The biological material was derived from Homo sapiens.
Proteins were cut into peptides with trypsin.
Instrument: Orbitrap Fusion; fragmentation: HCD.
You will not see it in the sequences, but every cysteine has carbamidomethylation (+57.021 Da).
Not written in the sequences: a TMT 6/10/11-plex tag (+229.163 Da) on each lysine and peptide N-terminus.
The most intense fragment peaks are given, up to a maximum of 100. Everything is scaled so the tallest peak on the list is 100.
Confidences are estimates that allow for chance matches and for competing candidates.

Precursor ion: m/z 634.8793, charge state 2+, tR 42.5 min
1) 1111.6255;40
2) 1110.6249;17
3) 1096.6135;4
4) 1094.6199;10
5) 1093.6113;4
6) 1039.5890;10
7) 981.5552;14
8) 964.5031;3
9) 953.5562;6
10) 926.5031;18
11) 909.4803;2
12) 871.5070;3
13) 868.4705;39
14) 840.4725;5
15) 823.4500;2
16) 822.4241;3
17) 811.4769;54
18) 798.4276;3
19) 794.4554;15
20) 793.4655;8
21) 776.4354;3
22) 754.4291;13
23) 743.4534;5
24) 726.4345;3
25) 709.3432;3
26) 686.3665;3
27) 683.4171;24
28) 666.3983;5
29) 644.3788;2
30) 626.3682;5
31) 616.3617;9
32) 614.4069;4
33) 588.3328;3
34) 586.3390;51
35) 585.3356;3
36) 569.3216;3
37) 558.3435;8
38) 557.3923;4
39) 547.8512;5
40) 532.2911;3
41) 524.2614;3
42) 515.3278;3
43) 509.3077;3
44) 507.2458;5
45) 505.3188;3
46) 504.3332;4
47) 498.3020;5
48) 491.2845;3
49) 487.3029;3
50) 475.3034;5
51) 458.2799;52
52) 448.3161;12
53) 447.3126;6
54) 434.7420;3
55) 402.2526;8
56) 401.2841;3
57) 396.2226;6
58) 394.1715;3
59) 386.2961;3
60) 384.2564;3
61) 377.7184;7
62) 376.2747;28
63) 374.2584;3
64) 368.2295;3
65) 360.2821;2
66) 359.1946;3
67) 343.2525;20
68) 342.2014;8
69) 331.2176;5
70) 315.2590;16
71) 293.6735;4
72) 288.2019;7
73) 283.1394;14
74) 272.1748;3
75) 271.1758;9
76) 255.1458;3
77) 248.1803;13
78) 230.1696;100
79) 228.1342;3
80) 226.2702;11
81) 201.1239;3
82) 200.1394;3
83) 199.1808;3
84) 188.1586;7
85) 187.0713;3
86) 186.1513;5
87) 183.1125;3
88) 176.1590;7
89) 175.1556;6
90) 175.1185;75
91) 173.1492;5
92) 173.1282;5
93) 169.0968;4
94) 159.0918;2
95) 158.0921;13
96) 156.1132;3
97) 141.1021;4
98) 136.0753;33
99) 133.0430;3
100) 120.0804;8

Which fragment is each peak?
175.1185: y1, 288.2019: y2, 401.2841: y3, 515.3278: y4, 683.4171: y6, 811.4769: y7, 926.5031: y8, 343.2525: b1, 458.2799: b2, 586.3390: b3, 754.4291: b5, 868.4705: b6, 981.5552: b7, 158.0921: y1-NH3, 271.1758: y2-NH3, 384.2564: y3-NH3, 498.3020: y4-NH3, 666.3983: y6-NH3, 794.4554: y7-NH3, 909.4803: y8-NH3, 315.2590: a1, 558.3435: a3, 726.4345: a5, 840.4725: a6, 953.5562: a7, 626.3682: p-NH3^2, 141.1021: int(PA-CO), 169.0968: int(PA), 200.1394: int(NL-CO), 228.1342: int(NL), 283.1394: int(PAN), 396.2226: int(PANL), 509.3077: int(PANLL), 230.1696: whole tag

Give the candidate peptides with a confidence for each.
LDQPANLLR (secure)

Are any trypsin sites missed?
None were missed.

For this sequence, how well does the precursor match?
Compared with the calculated m/z (634.8798), the error amounts to -0.8 ppm.

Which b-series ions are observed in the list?
b1, b2, b3, b5, b6 and b7.

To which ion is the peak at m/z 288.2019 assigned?
m/z 288.2019 is due to y2, that is, the last 2 residues (LR), charge 1+.